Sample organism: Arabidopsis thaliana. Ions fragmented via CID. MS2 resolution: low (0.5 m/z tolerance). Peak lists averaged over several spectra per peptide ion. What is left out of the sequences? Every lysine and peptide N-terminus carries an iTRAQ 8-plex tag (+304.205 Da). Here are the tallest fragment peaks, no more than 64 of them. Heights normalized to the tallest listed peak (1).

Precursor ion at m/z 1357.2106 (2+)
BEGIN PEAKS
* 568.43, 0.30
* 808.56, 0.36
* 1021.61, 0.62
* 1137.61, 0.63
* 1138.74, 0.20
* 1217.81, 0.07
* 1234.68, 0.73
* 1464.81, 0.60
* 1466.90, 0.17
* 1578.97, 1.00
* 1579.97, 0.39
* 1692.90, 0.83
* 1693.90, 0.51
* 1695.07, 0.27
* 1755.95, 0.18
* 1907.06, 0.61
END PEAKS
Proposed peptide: FDGAINVDITEFQTNLVPYPR
Confidence: 60%
Runners-up: -
Annotated peaks: 808.56 = b5; 1021.61 = b7; 1217.81 = y10-NH3; 1234.68 = y10; 1464.81 = y12; 1692.90 = y14; 1693.90 = y14+i